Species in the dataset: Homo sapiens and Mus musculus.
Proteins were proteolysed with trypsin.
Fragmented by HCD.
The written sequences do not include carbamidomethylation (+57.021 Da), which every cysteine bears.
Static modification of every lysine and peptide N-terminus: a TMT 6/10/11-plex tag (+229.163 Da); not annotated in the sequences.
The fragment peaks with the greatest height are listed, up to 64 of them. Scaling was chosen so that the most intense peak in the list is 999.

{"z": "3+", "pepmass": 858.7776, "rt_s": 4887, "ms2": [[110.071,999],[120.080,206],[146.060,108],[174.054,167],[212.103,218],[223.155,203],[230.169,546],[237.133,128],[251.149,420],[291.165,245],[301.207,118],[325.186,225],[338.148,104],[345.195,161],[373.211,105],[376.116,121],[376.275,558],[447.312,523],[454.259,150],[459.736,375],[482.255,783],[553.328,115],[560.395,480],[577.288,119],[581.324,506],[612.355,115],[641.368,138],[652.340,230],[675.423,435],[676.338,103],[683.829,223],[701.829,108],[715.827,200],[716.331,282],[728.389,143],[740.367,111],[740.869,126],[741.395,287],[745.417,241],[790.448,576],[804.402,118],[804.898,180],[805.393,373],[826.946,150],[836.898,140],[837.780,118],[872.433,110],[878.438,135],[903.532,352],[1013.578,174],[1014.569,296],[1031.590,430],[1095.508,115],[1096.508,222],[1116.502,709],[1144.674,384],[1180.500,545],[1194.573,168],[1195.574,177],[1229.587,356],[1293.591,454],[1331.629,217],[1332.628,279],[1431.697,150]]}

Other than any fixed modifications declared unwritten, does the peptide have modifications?
Yes, the following: oxidation on M2.

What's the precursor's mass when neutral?
Using (m/z − 1.00728) × 3, the mass is 2573.311 Da.

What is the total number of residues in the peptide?
It has 18 residues.

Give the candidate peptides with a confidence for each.
AM(ox)EVEMEDLHLQIDDIAK, probability 99%

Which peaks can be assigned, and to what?
376.275 y1 | 447.312 y2 | 560.395 y3 | 675.423 y4 | 790.448 y5 | 903.532 y6 | 1031.590 y7 | 1144.674 y8 | 641.368 y9^2 | 301.207 b1 | 577.288 b3 | 805.393 b5 | 1180.500 b8 | 1293.591 b9 | 715.827 b10^2 | 1013.578 y7-H2O | 1014.569 y7-NH3 | 612.355 b4-CH4SO | 741.395 b5-CH4SO | 872.433 b6-CH4SO | 1116.502 b8-CH4SO | 1229.587 b9-CH4SO | 223.155 internal LH-CO | 251.149 internal LH | 376.116 internal MED | 110.071 imm H | 230.169 whole tag | 716.331 b10^2+i

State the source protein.
Unconventional myosin-XVIIIa (Myo18a, Q9JMH9, Mus musculus), residues 1704 to 1721.

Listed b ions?
b1, b3, b5, b8, b9 and b10.

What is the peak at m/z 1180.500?
m/z 1180.500 is identified as b8, representing the first 8 residues (AMEVEMED), charge 1+.

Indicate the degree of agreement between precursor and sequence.
The computed m/z is 858.7780; the error is therefore -0.5 ppm.